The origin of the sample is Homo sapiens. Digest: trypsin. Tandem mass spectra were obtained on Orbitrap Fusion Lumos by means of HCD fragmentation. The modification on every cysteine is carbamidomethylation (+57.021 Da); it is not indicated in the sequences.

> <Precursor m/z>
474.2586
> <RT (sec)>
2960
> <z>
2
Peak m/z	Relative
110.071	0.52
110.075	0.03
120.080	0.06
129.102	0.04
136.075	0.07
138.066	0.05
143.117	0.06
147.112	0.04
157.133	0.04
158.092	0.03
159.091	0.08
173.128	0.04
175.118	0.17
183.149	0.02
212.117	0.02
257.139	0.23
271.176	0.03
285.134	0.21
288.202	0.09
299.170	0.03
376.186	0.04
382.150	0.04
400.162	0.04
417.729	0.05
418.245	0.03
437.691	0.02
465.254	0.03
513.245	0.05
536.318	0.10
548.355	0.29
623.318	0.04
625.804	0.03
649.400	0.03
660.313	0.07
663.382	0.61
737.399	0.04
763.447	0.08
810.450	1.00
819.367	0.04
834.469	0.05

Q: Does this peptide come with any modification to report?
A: Negative.

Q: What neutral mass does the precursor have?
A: Take the m/z, subtract 1.00728, multiply what remains by 2, and you get 946.503 Da.

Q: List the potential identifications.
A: HFDLFLR
Posterior probability: 99%

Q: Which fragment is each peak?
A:
mz,ion
175.118,y1
288.202,y2
548.355,y4
663.382,y5
810.450,y6
285.134,b2
400.162,b3
513.245,b4
660.313,b5
158.092,y1-NH3
271.176,y2-NH3
418.245,y3-NH3
382.150,b3-H2O
257.139,a2
465.254,prec-H2O++
376.186,internal FDL
110.071,imm(H)
120.080,imm(F)

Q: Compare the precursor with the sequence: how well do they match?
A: From the calculated m/z, 474.2585, an error of +0.2 ppm follows.

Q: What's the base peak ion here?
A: What appears at m/z 810.450 is y6, namely the last 6 residues (FDLFLR), charge 1+.

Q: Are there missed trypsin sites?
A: None.

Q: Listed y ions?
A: y1, y2, y4, y5 and y6.